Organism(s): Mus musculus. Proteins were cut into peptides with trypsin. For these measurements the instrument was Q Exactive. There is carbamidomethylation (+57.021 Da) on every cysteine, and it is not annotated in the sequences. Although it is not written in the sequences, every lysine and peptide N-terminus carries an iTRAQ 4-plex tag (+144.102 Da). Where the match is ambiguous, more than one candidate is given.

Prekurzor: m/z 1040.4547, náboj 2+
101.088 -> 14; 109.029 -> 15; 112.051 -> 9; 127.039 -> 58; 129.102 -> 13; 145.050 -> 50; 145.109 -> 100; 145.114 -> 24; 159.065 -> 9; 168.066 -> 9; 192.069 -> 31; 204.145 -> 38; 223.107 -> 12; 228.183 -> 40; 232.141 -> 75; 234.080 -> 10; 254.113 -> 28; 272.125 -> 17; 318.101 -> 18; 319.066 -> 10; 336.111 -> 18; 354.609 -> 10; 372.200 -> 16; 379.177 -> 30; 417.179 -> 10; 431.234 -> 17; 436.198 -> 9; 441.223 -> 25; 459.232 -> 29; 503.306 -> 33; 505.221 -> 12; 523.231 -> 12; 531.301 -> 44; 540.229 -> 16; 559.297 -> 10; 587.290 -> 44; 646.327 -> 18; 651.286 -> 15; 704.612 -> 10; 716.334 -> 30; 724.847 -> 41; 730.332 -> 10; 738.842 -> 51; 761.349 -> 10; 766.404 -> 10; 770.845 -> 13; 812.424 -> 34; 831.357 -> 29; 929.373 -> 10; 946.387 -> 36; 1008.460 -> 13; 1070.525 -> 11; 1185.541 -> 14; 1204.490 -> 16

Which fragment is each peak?
y5: 540.229
y6 +K: 812.424
y9 +SGN: 1070.525
y10 +D: 1185.541
b1 +S: 232.141
b2 +M(+15.99): 379.177
b3 +G: 436.198
b4 +S: 523.231
b5 +Q: 651.286
b12^2: 770.845
b3-CH4SO: 372.200
b4-CH4SO: 459.232
b4-H2O: 505.221
b5-CH4SO: 587.290
b6-CH4SO: 716.334
b7-CH4SO: 831.357
b8-CH4SO: 946.387
a1: 204.145
precursor-CH4SO^2: 1008.460
internal-PSS-H2O: 254.113
internal-PSS: 272.125
internal-SGNK: 531.301
intact tag: 145.109

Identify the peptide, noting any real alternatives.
{"SM(+15.99)GSQEDDSGNKPSSYS": "99%"}

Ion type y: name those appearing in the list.
y5, y6, y9 and y10.

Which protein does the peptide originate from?
COP9 signalosome complex subunit 3 (Cops3, O88543), residues 407 to 423.

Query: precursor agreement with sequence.
Calc. m/z 1040.4544, error +0.3 ppm.

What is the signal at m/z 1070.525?
The peak at m/z 1070.525 belongs to y9, i.e. the last 9 residues (SGNKPSSYS), charge 1+.